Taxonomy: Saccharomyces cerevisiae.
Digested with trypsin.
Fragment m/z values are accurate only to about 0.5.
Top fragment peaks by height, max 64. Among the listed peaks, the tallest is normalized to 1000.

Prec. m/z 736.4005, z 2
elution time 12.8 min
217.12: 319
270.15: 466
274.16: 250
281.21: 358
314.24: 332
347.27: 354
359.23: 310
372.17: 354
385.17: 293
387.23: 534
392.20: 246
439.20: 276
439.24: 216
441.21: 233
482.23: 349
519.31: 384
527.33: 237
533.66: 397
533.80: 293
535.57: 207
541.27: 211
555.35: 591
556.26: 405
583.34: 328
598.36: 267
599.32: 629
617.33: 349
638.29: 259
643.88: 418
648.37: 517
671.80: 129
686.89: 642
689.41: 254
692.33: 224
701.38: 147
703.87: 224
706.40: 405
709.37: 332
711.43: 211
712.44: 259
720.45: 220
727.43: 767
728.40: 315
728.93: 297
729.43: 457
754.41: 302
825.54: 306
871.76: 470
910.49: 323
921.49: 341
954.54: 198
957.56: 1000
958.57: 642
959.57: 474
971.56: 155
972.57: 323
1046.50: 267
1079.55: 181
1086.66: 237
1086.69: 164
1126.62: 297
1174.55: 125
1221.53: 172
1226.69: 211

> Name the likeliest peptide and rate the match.
DTAVKPVIDDATVK
Estimated probability: 99%
Runners-up: nothing close

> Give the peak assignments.
347.27: y_3
648.37: y_6
957.56: y_9
217.12: b_2
387.23: b_4
711.43: b_7
1226.69: b_12
270.15: b_3-18
921.49: b_9-18
359.23: a_4
727.43: precursor-18^2
958.57: y_9 M+1

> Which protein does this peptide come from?
Outer spore wall assembly protein SHE10 (SHE10, P53075), residues 73 to 86.